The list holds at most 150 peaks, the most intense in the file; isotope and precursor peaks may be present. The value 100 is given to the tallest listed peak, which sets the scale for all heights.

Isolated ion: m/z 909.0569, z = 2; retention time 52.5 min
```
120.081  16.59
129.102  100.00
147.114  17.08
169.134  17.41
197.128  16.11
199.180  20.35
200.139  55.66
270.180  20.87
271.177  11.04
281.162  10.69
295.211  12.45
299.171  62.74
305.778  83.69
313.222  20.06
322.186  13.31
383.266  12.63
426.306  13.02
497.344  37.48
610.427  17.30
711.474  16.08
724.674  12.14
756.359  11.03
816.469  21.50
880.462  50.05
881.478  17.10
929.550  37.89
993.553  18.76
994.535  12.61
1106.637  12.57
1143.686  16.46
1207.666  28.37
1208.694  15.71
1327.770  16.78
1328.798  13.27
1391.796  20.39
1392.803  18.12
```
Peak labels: 322.19 is y2, 880.46 is y8, 993.55 is y9, 1106.64 is y10, 1391.80 is y13, 200.14 is b2, 313.22 is b3, 426.31 is b4, 497.34 is b5, 610.43 is b6, 711.47 is b7, 816.47 is y8-CH4SO, 929.55 is y9-CH4SO, 1143.69 is y11-CH4SO, 295.21 is b3-H2O, 120.08 is Imm-F, 1392.80 is y13 isotope
Best hit: AKLIALTLLGM(+15.99)GLALFR (99%)
Molecular formula: C85H149N21O20S
Monoisotopic mass: 1816.1008 Da
Error: -0.9 ppm
Explained intensity: 44%
Bonds covered: 9 of 16
Organism: Homo sapiens
Measured neutral mass: 1816.099 Da
Order not fixed by the main ion series: A1-K2, G10-L15, F16-R17

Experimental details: Taxon: Homo sapiens. The sample: material: HDL from plasma; clinical group: healthy control (potential kidney donor). Enzymatic digestion was performed using trypsin. The instrument in this experiment was Q Exactive.